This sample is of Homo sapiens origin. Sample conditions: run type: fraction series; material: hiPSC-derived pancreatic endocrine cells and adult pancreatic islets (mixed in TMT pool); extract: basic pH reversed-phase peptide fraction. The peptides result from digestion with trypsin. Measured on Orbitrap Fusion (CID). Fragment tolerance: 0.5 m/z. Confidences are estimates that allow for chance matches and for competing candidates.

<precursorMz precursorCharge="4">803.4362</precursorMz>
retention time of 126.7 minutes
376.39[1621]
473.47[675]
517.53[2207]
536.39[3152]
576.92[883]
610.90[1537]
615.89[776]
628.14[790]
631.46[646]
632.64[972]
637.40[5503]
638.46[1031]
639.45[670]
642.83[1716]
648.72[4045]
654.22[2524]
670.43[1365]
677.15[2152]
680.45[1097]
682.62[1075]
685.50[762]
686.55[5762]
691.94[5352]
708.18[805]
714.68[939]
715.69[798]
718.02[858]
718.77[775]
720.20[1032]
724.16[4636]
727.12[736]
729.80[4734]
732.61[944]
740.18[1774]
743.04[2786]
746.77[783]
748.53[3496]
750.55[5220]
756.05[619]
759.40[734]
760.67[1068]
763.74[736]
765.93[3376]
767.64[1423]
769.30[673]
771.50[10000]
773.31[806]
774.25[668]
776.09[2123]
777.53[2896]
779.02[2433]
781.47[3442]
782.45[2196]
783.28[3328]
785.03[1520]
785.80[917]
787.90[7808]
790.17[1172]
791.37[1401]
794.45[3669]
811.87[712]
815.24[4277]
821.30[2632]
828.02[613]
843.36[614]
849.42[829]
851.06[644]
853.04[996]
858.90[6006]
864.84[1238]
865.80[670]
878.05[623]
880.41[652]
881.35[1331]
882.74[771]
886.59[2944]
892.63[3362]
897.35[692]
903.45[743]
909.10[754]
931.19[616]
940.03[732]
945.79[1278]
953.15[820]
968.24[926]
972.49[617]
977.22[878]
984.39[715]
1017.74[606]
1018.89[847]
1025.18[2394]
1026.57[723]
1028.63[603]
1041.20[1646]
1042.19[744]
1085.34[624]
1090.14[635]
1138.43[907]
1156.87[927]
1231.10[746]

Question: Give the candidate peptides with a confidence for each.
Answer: (tmt)-TK(tmt)TEDMVSQLHTNLLGSM(ox)LTC(cam)K(tmt)
Certainty: 98%

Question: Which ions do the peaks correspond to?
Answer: y1 at 376.39 | b5++ at 517.53 | y2 at 536.39 | b12+++ at 610.90 | b7++ at 632.64 | y3 at 637.40 | y3 iso1 at 638.46 | b2-H2O at 670.43 | b14+++ at 686.55 | b15+++ at 724.16 | b9++ at 740.18 | y4 at 750.55 | b20+++ at 892.63 | y14++ at 931.19 | b13++ at 972.49

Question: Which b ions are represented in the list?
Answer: b5, b7, b9, b12, b13, b14, b15 and b20.

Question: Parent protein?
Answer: 3-oxoacyl-[acyl-carrier-protein] reductase (CBR4, Q8N4T8), residues 95 to 116.

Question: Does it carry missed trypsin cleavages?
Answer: 1, on the C-terminal side of K2.

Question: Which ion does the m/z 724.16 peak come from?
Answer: m/z 724.16 represents b15+++, namely the first 15 residues (TKTEDMVSQLHTNLL), charge 3+.